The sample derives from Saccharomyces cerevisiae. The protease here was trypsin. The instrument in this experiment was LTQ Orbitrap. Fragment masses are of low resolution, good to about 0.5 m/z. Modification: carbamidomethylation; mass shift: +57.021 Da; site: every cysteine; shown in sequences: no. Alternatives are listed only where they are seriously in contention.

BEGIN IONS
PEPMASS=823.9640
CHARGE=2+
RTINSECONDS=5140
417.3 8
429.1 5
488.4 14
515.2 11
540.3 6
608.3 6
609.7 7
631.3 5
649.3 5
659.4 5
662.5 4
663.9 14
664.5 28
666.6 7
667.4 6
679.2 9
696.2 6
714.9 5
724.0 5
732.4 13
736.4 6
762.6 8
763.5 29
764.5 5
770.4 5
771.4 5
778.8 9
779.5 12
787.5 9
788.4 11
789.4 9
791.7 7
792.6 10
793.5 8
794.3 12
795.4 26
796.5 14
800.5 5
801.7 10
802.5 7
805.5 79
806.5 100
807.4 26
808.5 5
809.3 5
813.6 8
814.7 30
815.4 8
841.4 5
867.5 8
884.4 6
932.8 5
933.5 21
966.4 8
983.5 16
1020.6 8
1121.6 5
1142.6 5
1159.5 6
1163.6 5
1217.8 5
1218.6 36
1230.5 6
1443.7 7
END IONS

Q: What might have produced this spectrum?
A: ISNNPTSGIVGLANVGK[+6.0201]
Confidence in the match: 99%

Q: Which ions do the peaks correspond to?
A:
m/z 664.5: y(7)+
m/z 763.5: y(8)+
m/z 933.5: y(10)+
m/z 1020.6: y(11)+
m/z 1121.6: y(12)+
m/z 1218.6: y(13)+
m/z 724.0: y(15)++
m/z 429.1: b(4)+
m/z 771.4: b(8)+
m/z 884.4: b(9)+
m/z 983.5: b(10)+
m/z 696.2: b(7)-H2O+
m/z 867.5: b(9)-NH3+
m/z 966.4: b(10)-NH3+
m/z 814.7: precursor-H2O++
m/z 764.5: y(8)+ iso1

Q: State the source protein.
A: Obg-like ATPase homolog (YLF2, P38746), residues 13 to 29.

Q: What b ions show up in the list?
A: b4, b8, b9 and b10.

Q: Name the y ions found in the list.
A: y7, y8, y10, y11, y12, y13 and y15.